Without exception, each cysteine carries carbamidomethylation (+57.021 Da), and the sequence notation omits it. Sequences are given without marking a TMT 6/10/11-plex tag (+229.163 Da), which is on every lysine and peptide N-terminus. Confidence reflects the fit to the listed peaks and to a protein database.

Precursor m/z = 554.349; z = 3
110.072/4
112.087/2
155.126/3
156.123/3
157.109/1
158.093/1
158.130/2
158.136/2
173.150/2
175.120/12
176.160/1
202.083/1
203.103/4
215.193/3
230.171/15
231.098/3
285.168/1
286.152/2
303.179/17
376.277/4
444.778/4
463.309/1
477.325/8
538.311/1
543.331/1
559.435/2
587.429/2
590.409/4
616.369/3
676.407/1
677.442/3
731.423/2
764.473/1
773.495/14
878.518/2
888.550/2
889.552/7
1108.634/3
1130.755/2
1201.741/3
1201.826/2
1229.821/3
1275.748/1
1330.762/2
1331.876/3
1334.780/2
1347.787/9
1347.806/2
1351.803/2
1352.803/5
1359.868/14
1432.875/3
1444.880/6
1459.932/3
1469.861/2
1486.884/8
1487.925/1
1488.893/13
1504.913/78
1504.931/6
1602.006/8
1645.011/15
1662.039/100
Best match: KADKVEQR - highly likely
Elemental formula: C64[13C]12H132N17[15N]3O20
Monoisotopic mass: 1660.0240 Da
Matched intensity: 19%
Bonds covered: 6 of 7
Protein's organism: Homo sapiens
Neutral mass: 1660.025 Da
Order not fixed by the main ion series: A2-D3
Peak labels:
112.087: immonium R-NH3
157.109: y(1)-H2O
158.093: y(1)-NH3
175.120: y(1)
230.171: tag ion
285.168: y(2)-H2O
286.152: y(2)-NH3
303.179: y(2)
444.778: y(5) 2+
559.435: a(1)
587.429: b(1)
773.495: b(3)
888.550: y(5)
1130.755: b(4)
1201.826: a(5)
1229.821: b(5)

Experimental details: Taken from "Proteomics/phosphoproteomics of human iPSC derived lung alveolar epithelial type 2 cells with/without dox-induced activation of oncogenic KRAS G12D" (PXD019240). Source species: Homo sapiens. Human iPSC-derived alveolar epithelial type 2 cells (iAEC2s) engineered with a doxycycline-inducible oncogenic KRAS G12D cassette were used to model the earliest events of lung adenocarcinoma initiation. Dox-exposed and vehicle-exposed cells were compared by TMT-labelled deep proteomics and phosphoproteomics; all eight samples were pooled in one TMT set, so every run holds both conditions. The protein sample was treated with trypsin for digestion. The mass spectrometer used for acquisition was Q Exactive HF-X. Multiply charged fragments may be listed at their singly charged m/z, since the data were charge-deconvoluted.